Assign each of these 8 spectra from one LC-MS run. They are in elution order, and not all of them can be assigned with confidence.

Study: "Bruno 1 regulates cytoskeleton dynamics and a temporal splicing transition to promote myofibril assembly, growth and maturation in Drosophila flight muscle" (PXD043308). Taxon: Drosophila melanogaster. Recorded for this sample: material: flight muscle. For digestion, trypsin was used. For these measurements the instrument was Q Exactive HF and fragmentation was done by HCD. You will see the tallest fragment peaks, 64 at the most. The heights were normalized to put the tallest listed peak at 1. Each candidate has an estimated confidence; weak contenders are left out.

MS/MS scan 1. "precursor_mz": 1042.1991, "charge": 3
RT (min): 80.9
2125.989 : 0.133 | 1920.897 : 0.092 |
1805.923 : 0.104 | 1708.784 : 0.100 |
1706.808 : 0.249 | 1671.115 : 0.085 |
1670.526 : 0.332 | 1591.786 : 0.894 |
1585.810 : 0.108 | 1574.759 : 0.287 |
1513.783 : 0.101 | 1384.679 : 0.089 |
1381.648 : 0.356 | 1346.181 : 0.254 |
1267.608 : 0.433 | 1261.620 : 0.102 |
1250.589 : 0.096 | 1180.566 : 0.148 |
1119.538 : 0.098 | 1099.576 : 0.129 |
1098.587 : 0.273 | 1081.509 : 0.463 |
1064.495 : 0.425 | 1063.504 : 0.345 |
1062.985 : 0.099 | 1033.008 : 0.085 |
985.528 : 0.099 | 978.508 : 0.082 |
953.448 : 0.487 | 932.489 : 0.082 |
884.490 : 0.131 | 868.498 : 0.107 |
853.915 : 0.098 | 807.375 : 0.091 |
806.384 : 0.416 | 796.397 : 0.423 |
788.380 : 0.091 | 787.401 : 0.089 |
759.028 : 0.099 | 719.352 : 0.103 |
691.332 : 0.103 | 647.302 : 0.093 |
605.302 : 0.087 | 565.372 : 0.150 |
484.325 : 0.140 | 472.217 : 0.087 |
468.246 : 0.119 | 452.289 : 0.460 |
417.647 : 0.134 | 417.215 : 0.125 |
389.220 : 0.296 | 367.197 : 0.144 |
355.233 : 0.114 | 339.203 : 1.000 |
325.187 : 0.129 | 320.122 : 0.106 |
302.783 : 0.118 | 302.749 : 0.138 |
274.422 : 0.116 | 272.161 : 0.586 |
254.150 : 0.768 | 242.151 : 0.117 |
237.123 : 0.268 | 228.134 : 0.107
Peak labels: 367.197 [y3 +GYK], 468.246 [y4 +T], 605.302 [y5 +H], 719.352 [y6 +N], 806.384 [y7 +S], 953.448 [y8 +F], 1081.509 [y9 +Q], 1180.566 [y10 +V], 1267.608 [y11 +S], 1381.648 [y12 +N], 691.332 [y12^2+], 1591.786 [y14 +PL], 796.397 [y14^2+], 1706.808 [y15 +D], 853.915 [y15^2+], 1920.897 [y17 +DV], 1062.985 [y19^2+ +GF], 1119.538 [y20^2+ +L], 272.161 [b3 +VAT], 788.380 [y7-H2O], 1063.504 [y9-H2O], 1064.495 [y9-NH3], 1250.589 [y11-NH3], 1574.759 [y14-NH3], 787.401 [y14-H2O^2+], 254.150 [b3-H2O], 417.215 [b4-H2O], 868.498 [b8-H2O], 228.134 [internal LN], 242.151 [internal LQ], 320.122 [internal GFD], 325.187 [internal PLN], 339.203 [internal PLQ], 355.233 [internal LQL], 452.289 [internal PLQL], 565.372 [internal PLQLL]
Leading candidate: VATYPLQLLGFDVDPLNSVQFSNHTGYK isolated at M+1 (98%)
Chemical formula: C144H215N35O43
Theoretical neutral mass: 3122.5713 Da
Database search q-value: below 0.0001

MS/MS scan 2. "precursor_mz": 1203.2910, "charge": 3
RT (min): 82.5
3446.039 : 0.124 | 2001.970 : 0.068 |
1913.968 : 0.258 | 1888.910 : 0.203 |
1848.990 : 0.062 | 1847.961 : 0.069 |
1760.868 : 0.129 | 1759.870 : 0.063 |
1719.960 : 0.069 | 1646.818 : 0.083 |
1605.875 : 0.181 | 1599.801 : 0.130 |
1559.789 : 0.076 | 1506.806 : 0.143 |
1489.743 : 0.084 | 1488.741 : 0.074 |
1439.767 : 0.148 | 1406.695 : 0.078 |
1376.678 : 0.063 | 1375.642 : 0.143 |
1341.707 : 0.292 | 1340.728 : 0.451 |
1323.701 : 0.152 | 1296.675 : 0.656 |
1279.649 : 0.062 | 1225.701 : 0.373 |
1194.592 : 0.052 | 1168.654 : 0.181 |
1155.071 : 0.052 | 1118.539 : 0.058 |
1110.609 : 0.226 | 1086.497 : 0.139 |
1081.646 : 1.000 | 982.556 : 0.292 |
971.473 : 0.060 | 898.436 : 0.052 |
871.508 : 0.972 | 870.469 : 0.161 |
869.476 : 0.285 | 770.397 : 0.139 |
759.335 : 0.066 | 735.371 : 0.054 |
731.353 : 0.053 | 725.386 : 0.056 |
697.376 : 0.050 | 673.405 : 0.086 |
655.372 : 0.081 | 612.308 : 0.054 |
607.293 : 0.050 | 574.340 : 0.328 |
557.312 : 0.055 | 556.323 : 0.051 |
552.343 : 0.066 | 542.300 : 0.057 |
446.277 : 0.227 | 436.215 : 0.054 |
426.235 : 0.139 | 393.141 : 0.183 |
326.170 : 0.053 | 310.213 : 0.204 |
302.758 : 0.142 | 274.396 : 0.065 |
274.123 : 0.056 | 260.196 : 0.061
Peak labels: 260.196 [y2 +LK], 446.277 [y3 +W], 574.340 [y4 +Q], 673.405 [y5 +V], 871.508 [y7 +PT], 1081.646 [y9 +PL], 1168.654 [y10 +S], 1225.701 [y11 +G], 1340.728 [y12 +D], 1439.767 [y13 +V], 1599.801 [y14 +C[+57.0215]], 1759.870 [y15 +C[+57.0215]], 1888.910 [y16 +E], 2001.970 [y17 +L], 542.300 [b5], 655.372 [b6 +L], 770.397 [b7 +D], 869.476 [b8 +V], 982.556 [b9 +L], 1110.609 [b10 +Q], 1296.675 [b12 +GE], 697.376 [b13^2+ +P], 1506.806 [b14 +L], 1605.875 [b15 +V], 556.323 [y4-H2O], 557.312 [y4-NH3], 1323.701 [y12-NH3], 1559.789 [y28-H2O^2+], 426.235 [b8-H2O^2+], 1279.649 [b12-NH3], 310.213 [internal PLV], 552.343 [internal PLVLE], 1760.868 [y15 13C]
Leading candidate: KLDNALDVLQGEPLVLEC[+57.0215]C[+57.0215]VDGSPLPTVQWLK isolated at M+1 (99%)
Chemical formula: C160H260N40O50S2
Theoretical neutral mass: 3605.8473 Da
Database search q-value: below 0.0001
From protein: Protein Obscurin (Obsc, A8DYP0)

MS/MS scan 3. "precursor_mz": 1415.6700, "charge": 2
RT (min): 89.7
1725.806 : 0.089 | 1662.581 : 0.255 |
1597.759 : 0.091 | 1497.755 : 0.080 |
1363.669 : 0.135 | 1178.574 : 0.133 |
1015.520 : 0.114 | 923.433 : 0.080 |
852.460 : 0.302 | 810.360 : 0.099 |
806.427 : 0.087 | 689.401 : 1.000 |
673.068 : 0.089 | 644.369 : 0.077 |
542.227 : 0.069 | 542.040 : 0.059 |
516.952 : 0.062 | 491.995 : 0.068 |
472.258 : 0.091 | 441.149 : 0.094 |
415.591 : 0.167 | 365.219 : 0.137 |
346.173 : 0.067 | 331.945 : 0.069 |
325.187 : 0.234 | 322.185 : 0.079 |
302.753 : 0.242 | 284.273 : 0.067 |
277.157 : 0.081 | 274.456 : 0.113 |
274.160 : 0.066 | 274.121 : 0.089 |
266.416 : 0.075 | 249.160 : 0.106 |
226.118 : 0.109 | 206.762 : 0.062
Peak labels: 365.219 [y3 +FAK], 689.401 [y6 +PQV], 852.460 [y7 +Y], 1015.520 [y8 +Y], 1178.574 [y9 +Y], 1363.669 [y11 +AN], 1597.759 [y13 +SF], 1725.806 [y14 +Q], 277.157 [b2 +LY], 810.360 [b7-H2O], 923.433 [b8-H2O], 249.160 [a2], 226.118 [internal PQ], 325.187 [internal PQV], 472.258 [internal PQVF]
Leading candidate: LYFDMGTLYQSFANYYYPQVFAK isolated at M+1 (90%)
Chemical formula: C138H185N27O36S
Theoretical neutral mass: 2828.3196 Da
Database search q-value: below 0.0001
From protein: Glutathione S-transferase D1 (GstD1, P20432)

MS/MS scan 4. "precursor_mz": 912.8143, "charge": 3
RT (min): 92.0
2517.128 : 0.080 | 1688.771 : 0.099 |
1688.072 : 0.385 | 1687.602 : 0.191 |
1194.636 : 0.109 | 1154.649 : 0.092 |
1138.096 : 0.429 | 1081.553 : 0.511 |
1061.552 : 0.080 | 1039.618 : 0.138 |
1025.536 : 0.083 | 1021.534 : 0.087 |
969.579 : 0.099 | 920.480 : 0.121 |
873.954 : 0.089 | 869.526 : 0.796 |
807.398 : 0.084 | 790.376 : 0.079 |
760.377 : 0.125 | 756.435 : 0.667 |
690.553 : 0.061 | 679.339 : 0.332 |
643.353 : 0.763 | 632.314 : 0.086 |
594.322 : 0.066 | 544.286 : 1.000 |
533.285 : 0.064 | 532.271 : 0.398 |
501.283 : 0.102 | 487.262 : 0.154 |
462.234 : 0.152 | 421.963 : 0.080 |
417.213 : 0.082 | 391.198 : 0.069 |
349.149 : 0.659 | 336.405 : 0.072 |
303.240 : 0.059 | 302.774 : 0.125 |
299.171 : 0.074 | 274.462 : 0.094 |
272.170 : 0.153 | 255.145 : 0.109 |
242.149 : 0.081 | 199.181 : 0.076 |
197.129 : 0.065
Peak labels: 272.170 [y2 +PR], 487.262 [y4 +TN], 544.286 [y5 +G], 643.353 [y6 +V], 756.435 [y7 +L], 869.526 [y8 +L], 1039.618 [y10 +AV], 1154.649 [y11 +D], 873.954 [y17^2+], 1081.553 [y21^2+], 1138.096 [y22^2+ +L], 1194.636 [y23^2+ +L], 349.149 [b3 +ANY], 462.234 [b4 +L], 1061.552 [b10], 255.145 [y2-NH3], 242.149 [internal IAG], 391.198 [internal NYL]
Leading candidate: ANYLLNSTIAGLEEADAVLLVGTNPR with a sodium ion in place of a proton (+21.982 Da); the site is not settled (90%)

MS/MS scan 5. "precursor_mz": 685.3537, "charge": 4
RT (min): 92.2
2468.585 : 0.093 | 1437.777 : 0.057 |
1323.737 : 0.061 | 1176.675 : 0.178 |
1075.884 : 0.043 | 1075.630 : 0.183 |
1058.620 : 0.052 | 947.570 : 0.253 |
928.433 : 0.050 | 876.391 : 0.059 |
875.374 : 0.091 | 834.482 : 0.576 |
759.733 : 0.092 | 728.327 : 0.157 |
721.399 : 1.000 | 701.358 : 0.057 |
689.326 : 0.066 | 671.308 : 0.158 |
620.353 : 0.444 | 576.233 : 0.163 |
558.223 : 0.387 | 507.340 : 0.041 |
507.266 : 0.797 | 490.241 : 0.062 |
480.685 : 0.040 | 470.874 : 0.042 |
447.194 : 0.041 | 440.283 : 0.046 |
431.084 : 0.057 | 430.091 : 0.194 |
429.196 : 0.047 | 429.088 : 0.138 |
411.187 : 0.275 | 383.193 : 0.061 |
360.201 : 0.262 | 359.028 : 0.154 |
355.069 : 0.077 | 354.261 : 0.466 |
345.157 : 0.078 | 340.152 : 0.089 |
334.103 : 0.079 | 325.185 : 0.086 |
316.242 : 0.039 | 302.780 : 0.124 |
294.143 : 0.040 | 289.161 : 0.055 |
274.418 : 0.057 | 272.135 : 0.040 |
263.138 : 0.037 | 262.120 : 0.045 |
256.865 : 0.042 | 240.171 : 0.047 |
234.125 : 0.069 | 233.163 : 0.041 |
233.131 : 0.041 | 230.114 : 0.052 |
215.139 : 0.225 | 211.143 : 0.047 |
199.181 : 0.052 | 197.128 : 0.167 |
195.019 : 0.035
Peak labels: 289.161 [y2 +NR], 360.201 [y3 +A], 507.266 [y4 +F], 620.353 [y5 +L], 721.399 [y6 +T], 834.482 [y7 +L], 947.570 [y8 +L], 1075.630 [y9 +Q], 1176.675 [y10 +T], 1323.737 [y11 +F], 1437.777 [y12 +N], 429.196 [b4], 576.233 [b5 +M[+15.9949]], 689.326 [b6 +L], 875.374 [b8 +GE], 272.135 [y2-NH3], 490.241 [y4-NH3], 340.152 [b3-H2O], 411.187 [b4-H2O], 558.223 [b5-H2O], 671.308 [b6-H2O], 728.327 [b7-H2O], 215.139 [a2], 211.143 [internal PI], 230.114 [internal TQ], 234.125 [internal NF-CO], 262.120 [internal NF], 325.185 [internal PIN], 447.194 [internal LDAM[+15.9949]], 701.358 [internal PINFTQ]
Leading candidate: ELDAM[+15.9949]LGEASGPINFTQLLTLFANR isolated at M+1 (98%)
Chemical formula: C121H193N31O39S
Theoretical neutral mass: 2736.3793 Da
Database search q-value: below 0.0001

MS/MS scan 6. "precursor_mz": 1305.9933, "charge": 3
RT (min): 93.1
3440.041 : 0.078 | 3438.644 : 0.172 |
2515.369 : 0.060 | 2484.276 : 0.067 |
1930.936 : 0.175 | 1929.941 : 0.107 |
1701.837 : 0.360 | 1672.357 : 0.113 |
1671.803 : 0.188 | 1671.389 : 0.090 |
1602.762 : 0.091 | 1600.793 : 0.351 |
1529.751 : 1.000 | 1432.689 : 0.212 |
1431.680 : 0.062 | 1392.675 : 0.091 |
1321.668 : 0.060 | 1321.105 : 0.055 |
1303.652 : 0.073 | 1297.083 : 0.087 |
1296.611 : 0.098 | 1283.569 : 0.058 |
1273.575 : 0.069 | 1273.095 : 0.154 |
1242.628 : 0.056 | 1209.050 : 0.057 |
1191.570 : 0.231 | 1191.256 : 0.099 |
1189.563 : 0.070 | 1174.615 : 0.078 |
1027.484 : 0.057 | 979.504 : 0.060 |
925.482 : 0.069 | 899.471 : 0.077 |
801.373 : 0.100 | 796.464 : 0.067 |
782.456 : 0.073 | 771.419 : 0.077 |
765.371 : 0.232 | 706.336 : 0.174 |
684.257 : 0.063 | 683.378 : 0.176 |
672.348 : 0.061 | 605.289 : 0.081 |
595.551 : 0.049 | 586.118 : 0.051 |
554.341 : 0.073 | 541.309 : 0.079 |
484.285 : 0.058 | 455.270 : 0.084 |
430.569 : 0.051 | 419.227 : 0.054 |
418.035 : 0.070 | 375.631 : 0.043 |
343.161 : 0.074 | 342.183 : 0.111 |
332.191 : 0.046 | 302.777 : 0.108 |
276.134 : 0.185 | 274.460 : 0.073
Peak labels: 484.285 [y4], 541.309 [y5 +G], 672.348 [y6 +M], 771.419 [y7 +V], 899.471 [y9 +GA], 1174.615 [y11 +FQ], 1303.652 [y12 +E], 1432.689 [y13 +E], 1529.751 [y14 +P], 765.371 [y14^2+], 1600.793 [y15 +A], 1701.837 [y16 +T], 1929.941 [y18 +EV], 1189.563 [b10], 1431.680 [b12 +LE], 276.134 [internal FQ], 342.183 [internal PIM], 455.270 [internal PIML], 554.341 [internal PIMLV], 683.378 [internal PIMLVE], 1930.936 [y18 13C]
Leading candidate: EVFQNGSWQILEPIMLVEVTAPEEFQGAVMGHLSK isolated at M+2 (90%)
Chemical formula: C177H273N43O53S2
Theoretical neutral mass: 3912.9430 Da
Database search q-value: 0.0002
From protein: Elongation factor G, mitochondrial (mEFG1, Q9VM33)

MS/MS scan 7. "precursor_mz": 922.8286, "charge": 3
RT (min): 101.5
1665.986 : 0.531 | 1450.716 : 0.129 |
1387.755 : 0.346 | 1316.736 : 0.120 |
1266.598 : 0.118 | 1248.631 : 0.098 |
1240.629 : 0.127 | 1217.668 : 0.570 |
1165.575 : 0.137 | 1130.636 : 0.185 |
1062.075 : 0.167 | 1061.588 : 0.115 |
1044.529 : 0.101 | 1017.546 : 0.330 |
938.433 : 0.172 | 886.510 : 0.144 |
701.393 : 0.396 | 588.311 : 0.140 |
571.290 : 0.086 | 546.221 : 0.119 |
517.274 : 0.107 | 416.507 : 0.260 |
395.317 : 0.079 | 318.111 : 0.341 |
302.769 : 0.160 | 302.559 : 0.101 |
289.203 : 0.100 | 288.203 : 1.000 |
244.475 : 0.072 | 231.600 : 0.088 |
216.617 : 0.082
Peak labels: 288.203 [y2 +IR], 517.274 [y4 +ND], 588.311 [y5 +A], 701.393 [y6 +I], 886.510 [y7 +K[+57.0215]], 1017.546 [y8 +M], 1130.636 [y9 +L], 1217.668 [y10 +S], 1316.736 [y11 +V], 1387.755 [y12 +A], 1061.588 [y19^2+], 318.111 [b3 +DAM], 546.221 [b5 +VE], 938.433 [b9], 1165.575 [b11 +LN], 1266.598 [b12 +T], 1450.716 [b14 +IA], 571.290 [y5-NH3]
Leading candidate: DAMVEVHGVLNTIAVSLMK[+57.0215]IANDIR (75%)

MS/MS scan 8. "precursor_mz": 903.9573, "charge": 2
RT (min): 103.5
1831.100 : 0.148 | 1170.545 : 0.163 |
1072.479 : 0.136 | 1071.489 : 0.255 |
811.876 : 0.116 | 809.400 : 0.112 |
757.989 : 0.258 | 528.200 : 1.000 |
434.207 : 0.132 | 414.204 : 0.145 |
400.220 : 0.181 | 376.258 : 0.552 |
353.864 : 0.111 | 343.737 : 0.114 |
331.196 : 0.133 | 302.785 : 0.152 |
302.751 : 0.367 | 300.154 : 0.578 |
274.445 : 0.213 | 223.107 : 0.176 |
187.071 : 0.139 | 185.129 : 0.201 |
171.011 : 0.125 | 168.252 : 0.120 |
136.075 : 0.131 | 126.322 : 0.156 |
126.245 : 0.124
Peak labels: 223.107 [y2 +GF], 400.220 [b4], 1071.489 [b10], 1170.545 [b11 +V]
Leading candidate: ATNLQDELDAVIADLGF isolated at M+2 (85%)
Chemical formula: C79H125N19O29
Theoretical neutral mass: 1803.8891 Da
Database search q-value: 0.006
From protein: Sarcomere length short, isoform B (sals, Q9VGN4)